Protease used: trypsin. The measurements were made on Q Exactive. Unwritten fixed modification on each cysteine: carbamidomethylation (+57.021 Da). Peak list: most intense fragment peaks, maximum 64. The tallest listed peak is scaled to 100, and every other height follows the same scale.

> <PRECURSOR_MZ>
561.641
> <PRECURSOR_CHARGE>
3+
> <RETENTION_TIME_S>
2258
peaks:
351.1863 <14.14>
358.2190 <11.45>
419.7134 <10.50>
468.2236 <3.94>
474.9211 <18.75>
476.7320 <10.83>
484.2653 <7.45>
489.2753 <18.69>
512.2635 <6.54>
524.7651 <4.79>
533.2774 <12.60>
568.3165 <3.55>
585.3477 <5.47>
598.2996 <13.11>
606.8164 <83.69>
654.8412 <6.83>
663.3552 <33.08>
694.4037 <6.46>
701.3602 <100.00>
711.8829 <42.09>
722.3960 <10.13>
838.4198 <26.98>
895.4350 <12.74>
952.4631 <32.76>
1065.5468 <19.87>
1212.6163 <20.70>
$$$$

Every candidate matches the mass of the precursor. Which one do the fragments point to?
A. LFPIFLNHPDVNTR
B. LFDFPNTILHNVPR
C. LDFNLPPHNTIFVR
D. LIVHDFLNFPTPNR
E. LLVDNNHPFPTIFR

Candidate A: LFPIFLNHPDVNTR. Ion types: b and y; matched: 13 for A, 1 for B, 1 for C, 0 for D and 0 for E.

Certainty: high
Fragment assignments: 351.1863 (y6++); 419.7134 (y7++); 468.2236 (y8-NH3++); 474.9211 (y12+++); 476.7320 (y8++); 489.2753 (y4); 512.2635 (int(FLNH)); 524.7651 (y9-NH3++); 533.2774 (y9++); 598.2996 (y10-NH3++); 606.8164 (y10++); 654.8412 (y11-NH3++); 663.3552 (y11++); 701.3602 (y6); 711.8829 (y12++); 722.3960 (int(PIFLNH)); 838.4198 (y7); 952.4631 (y8); 1065.5468 (y9); 1212.6163 (y10)